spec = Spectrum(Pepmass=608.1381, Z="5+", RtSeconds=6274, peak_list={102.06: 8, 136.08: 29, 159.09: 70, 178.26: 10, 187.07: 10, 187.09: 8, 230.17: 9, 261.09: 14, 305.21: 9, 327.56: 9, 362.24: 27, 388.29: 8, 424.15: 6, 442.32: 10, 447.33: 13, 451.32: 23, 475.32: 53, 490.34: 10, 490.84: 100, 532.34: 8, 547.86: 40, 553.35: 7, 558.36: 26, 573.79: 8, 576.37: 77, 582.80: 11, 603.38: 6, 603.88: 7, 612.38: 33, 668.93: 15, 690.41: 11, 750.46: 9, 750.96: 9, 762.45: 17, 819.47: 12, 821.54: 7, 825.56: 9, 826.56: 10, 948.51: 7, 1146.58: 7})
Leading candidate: (tmtpro)-GITWGEDTLMEYLENPK(tmtpro)K(tmtpro)
Match probability: 0.99
Theoretical neutral mass: 3035.6459 Da; Precursor mass error: +2.7 ppm; Matched intensity: 85%; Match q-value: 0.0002; Protein match: Cytochrome c, somatic (Cycs, P62897); Position in protein: 57-74; Organism: Mus musculus; Neutral mass: 3035.654 Da
Assigned peaks:
mz,ion
490.84,y3++
576.37,b3
159.09,imm. W
475.32,b2
547.86,y4++
612.38,y5++
136.08,imm. Y
362.24,b1
558.36,b3-H2O
451.32,y1
762.45,b4
668.93,y6++
261.09,int(ME)
447.33,a2
819.47,b5
442.32,y2++
187.07,int(GE)
327.56,y3+++
750.96,y7++ isotope
305.21,cleaved tag
750.46,y7++
102.06,imm. E
948.51,b6
603.88,y5-NH3++
1146.58,b8-H2O
424.15,int(MEY)
603.38,y5-H2O++

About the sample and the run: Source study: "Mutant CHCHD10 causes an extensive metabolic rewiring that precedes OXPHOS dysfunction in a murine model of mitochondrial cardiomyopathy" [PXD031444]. Species sampled: Mus musculus. Conditions of this sample: material: heart. Cleavage enzyme: trypsin. These are HCD spectra acquired on Orbitrap Fusion Lumos.